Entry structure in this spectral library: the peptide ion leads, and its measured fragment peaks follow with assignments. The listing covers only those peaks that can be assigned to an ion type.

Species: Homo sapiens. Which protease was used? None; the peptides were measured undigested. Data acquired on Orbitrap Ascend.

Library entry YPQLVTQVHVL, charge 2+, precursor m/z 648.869
110.071 34 Imm-H
132.102 6 y1
136.076 25 Imm-Y
209.140 7 int(VH-28)
226.119 35 int(PQ)
231.171 6 y2
233.129 15 a2
237.135 10 int(VH)
242.151 6 int(QL)
261.124 14 b2
339.203 13 int(PQL)
368.230 28 y3
389.183 10 b3
438.271 8 int(PQLV)
502.266 14 b4
583.322 9 b10^2
601.336 8 b5
678.391 9 y6-18
696.404 25 y6
795.474 29 y7
830.442 12 b7
908.558 40 y8
929.512 22 b8
1019.599 10 y9-17
1036.619 17 y9
1066.569 97 b9
1133.666 100 y10
1296.728 97 precursor
Estimated probability: 99%

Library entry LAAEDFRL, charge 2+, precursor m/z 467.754
115.087 1 int(AA-28)
132.102 2 y1
143.081 1 int(AA)
157.134 24 a2
173.093 3 int(AE-28)
185.129 13 b2
201.087 2 int(AE)
256.166 2 b3
271.177 1 y2-17
288.203 2 y2
316.114 2 int(AED)
435.271 41 y3
550.298 19 y4
661.333 2 y5-18
679.342 24 y5
750.379 100 y6
821.416 58 y7
Estimated probability: 99%

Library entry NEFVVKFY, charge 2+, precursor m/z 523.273
120.081 100 Imm-F
136.076 47 Imm-Y
216.098 45 a2
226.082 29 b2-18
244.093 37 b2
329.149 23 y2
391.161 35 b3
457.245 40 y3
556.311 27 y4
655.382 30 y5
Estimated probability: 99%